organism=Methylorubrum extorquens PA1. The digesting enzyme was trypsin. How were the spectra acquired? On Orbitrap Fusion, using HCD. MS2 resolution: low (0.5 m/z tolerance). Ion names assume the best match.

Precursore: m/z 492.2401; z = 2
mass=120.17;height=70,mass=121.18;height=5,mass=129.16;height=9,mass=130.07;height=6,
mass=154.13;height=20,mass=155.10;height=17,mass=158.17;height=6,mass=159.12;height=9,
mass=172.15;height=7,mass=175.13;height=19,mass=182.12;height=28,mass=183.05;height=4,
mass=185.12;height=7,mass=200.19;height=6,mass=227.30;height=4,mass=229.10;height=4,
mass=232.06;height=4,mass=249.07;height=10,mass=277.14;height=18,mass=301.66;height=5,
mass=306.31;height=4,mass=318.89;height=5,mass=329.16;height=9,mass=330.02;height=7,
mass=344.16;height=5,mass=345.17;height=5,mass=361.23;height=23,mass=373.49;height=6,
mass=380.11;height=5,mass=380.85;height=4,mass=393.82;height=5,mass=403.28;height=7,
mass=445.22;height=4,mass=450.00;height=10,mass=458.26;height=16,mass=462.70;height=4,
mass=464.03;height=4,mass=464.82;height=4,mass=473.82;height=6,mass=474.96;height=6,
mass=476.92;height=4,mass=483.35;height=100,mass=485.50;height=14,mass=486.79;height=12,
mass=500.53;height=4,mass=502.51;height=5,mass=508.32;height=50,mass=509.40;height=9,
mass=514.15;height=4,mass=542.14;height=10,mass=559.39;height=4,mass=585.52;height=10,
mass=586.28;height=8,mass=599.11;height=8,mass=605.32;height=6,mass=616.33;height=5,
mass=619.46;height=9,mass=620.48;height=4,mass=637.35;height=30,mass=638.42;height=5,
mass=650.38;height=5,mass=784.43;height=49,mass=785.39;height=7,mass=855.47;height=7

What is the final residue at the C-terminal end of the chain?
Arginine [R].

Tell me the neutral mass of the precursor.
982.466 Da [(m/z − 1.00728) × 2].

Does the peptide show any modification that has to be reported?
No, none.

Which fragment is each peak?
175.13 y1 +R
361.23 y2 +W
508.32 y3 +F
637.35 y4 +E
784.43 y5 +F
855.47 y6 +A
200.19 b2 +QA
158.17 y1-17
182.12 b2-18
329.16 b3-18
458.26 b4-18
605.32 b5-18
172.15 a2
483.35 parent-18^2
120.17 F immonium
159.12 W immonium
509.40 y3 iso1
638.42 y4 iso1
785.39 y5 iso1

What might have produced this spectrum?
QAFEFWR
Conf.: 99%